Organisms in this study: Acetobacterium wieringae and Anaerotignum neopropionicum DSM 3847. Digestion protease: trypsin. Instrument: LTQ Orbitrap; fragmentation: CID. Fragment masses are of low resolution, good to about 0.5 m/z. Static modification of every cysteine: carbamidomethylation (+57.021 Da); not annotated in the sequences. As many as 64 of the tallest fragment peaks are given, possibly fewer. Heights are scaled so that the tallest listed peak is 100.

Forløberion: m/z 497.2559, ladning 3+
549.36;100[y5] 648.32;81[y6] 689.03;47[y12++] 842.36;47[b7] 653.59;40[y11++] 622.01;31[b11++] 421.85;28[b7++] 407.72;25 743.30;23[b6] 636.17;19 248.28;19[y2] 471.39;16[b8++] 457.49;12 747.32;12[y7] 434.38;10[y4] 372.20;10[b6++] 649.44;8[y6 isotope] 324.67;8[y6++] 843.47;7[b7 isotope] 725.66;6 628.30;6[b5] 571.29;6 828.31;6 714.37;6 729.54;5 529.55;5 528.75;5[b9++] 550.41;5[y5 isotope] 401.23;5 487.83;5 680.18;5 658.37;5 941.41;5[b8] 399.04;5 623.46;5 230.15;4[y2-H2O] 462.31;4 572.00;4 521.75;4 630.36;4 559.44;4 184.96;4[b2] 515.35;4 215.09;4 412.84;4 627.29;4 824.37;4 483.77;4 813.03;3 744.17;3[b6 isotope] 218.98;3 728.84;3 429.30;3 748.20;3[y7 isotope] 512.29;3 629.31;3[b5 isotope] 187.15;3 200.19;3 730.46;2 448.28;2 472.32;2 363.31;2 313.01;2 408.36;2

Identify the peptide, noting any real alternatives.
1) IAKEWDVVDADTK [0.99]

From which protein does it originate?
Carbon monoxide dehydrogenase (cooS1_2, A0A1F2PF57, Acetobacterium wieringae), residues 124 to 136 (not unique: other genes encoding it, 1).

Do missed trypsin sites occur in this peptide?
Number missed: 1, directly after K3.